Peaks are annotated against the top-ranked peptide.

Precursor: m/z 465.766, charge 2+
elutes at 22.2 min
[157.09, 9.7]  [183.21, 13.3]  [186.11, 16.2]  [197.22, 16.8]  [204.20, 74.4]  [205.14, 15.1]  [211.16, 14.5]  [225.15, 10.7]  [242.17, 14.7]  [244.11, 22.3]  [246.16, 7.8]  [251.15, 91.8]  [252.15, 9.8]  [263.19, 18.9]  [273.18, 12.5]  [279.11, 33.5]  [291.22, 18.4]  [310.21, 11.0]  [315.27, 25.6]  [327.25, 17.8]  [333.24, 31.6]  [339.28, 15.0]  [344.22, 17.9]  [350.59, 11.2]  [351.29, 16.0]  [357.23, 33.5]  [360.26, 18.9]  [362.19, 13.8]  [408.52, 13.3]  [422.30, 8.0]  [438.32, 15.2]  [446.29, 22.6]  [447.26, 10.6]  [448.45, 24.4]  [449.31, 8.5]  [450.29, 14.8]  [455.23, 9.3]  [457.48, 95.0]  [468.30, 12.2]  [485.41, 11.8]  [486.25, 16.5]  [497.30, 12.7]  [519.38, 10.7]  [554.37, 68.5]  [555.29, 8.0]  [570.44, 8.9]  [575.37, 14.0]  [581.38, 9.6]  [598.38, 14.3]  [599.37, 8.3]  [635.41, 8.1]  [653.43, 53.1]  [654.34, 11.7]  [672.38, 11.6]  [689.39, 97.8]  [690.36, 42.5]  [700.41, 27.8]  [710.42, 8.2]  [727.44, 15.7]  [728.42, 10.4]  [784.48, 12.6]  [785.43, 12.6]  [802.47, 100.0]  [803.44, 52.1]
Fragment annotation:
m/z 204.20: y2 +GK
m/z 333.24: y3 +E
m/z 446.29: y4 +I
m/z 575.37: y5 +E
m/z 689.39: y6 +N
m/z 802.47: y7 +L
m/z 242.17: b2 +KL
m/z 598.38: b5 +NEI
m/z 727.44: b6 +E
m/z 784.48: b7 +G
m/z 672.38: y6-NH3
m/z 785.43: y7-NH3
m/z 225.15: b2-NH3
m/z 339.28: b3-NH3
m/z 468.30: b4-NH3
m/z 581.38: b5-NH3
m/z 710.42: b6-NH3
m/z 690.36: y6 M+1
m/z 803.44: y7 M+1
Sequence: KLNEIEGK, probability 99%
Formula: C40H71N11O14
Theoretical neutral mass: 929.5182 Da
Bonds covered: 7 of 7
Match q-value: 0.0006

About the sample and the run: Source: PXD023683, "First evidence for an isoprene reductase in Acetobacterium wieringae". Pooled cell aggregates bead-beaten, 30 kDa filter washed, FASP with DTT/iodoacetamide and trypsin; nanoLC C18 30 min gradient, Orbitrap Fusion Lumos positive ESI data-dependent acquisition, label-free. Sample details: organism: enrichment culture (Acetobacterium wieringae and Comamonas sp.); material: cells; medium: H2/bicarbonate minimal medium; treatment: no isoprene; time: 10 days. For digestion, trypsin was used. Spectra from Orbitrap Fusion Lumos, fragmentation method HCD. Low-resolution MS/MS; allow 0.5 m/z on fragment masses.